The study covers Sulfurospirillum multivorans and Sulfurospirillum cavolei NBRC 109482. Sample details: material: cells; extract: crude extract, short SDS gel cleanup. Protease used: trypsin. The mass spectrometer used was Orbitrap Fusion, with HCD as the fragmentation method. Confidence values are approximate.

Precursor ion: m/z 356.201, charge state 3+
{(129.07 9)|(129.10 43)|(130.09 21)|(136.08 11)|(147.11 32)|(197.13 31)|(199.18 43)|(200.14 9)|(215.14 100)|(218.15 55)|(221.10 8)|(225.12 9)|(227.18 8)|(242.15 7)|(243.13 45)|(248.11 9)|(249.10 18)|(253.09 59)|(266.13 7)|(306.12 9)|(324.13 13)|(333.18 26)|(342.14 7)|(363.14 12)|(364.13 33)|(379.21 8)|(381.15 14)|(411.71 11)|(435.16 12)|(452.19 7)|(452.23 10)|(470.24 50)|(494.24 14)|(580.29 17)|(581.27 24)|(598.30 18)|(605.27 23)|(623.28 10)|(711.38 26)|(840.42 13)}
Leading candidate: ILEIQHDAK
ID confidence: 0.99
Modified residues: none; Elemental formula: C47H79N13O15; Calculated monoisotopic mass: 1065.5819 Da; Matched intensity: 78%; Bonds covered: 7 of 8; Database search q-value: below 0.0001; Precursor neutral mass: 1065.581 Da
Annotation: {"147.11": "y1", "218.15": "y2", "333.18": "y3", "470.24": "y4", "598.30": "y5", "711.38": "y6", "840.42": "y7", "227.18": "b2", "129.10": "y1-H2O", "130.09": "y1-NH3", "200.14": "y2-H2O", "452.23": "y4-H2O", "580.29": "y5-H2O", "581.27": "y5-NH3", "411.71": "y7-H2O 2+", "199.18": "a2", "215.14": "int. LE-CO", "225.12": "int. LE-H2O", "242.15": "int. IQ", "243.13": "int. LE", "253.09": "int. HD", "266.13": "int. QH", "324.13": "int. HDA", "379.21": "int. IQH", "381.15": "int. QHD", "452.19": "int. QHDA", "494.24": "int. IQHD"}